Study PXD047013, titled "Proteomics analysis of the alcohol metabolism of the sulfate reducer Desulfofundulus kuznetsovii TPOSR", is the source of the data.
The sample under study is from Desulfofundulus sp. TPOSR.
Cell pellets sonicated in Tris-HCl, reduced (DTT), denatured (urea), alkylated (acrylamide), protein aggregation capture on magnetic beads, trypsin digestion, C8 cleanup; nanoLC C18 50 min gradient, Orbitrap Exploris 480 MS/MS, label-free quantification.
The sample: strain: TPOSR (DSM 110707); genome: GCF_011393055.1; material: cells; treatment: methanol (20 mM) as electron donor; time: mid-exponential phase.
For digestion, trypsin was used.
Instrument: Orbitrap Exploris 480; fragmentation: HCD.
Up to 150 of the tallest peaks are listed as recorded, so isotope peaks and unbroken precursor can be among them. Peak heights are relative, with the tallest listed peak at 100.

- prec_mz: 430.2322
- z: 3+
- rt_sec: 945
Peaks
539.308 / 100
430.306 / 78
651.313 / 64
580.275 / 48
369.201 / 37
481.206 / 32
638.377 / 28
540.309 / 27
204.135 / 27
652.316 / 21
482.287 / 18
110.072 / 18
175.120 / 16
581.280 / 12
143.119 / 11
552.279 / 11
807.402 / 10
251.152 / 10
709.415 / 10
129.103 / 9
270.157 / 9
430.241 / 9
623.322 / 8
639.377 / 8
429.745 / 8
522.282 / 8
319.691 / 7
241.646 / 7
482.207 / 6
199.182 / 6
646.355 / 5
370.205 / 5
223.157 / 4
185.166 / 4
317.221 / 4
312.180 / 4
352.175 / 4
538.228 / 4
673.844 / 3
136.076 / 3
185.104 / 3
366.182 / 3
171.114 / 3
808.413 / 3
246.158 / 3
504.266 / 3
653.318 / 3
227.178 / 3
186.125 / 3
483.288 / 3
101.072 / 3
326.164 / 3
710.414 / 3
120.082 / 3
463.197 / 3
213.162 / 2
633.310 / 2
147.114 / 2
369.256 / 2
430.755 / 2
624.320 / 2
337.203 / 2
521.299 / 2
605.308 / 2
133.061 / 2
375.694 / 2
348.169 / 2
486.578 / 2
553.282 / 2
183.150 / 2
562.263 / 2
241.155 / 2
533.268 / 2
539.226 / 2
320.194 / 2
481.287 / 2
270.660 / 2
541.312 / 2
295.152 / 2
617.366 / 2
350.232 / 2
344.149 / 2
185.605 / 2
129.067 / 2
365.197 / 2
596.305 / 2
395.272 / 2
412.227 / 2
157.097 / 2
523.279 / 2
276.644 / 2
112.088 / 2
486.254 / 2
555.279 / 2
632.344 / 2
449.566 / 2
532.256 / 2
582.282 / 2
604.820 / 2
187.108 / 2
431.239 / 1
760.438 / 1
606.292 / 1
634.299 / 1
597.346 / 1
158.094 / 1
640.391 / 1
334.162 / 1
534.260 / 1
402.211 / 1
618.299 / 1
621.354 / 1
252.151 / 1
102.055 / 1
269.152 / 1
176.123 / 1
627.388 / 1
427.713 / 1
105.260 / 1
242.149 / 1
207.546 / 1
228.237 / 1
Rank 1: HLDDVAVGLGHR (99%)
Monoisotopic mass: 1287.6684 Da
Precursor mass error: +4.9 ppm
Backbone bonds with an ion: 10 of 11
From protein: Hut operon positive regulatory protein (SAMN02745219_02006, A0A1M6HG62)
Observed mass: 1287.675 Da
Specificity: one end was not made by the enzyme
Order not fixed by the main ion series: H1-L2
Matched peaks: 175.12 [y1], 312.18 [y2], 369.20 [y3], 185.10 [y3++], 482.29 [y4], 241.65 [y4++], 539.31 [y5], 270.16 [y5++], 638.38 [y6], 319.69 [y6++], 709.42 [y7], 251.15 [b2], 366.18 [b3], 481.21 [b4], 580.28 [b5], 651.31 [b6], 326.16 [b6++], 375.69 [b7++], 807.40 [b8], 158.09 [y1-NH3], 295.15 [y2-NH3], 352.18 [y3-NH3], 522.28 [y5-NH3], 621.35 [y6-NH3], 348.17 [b3-H2O], 463.20 [b4-H2O], 562.26 [b5-H2O], 223.16 [a2], 552.28 [a5], 623.32 [a6], 129.10 [internal VG-CO], 143.12 [internal VA-CO], 157.10 [internal VG], 171.11 [internal VA], 344.15 [internal LDD], 365.20 [internal GLGH], 110.07 [immonium H], 112.09 [immonium R-NH3], 176.12 [y1 isotope], 185.61 [y3++ isotope], 242.15 [y4++ isotope], 270.66 [y5++ isotope], 320.19 [y6++ isotope], 370.21 [y3 isotope], 482.21 [b4 isotope], 483.29 [y4 isotope], 540.31 [y5 isotope], 541.31 [y5 2nd isotope], 553.28 [a5 isotope], 581.28 [b5 isotope], 582.28 [b5 2nd isotope], 624.32 [a6 isotope], 639.38 [y6 isotope], 652.32 [b6 isotope], 653.32 [b6 2nd isotope], 710.41 [y7 isotope]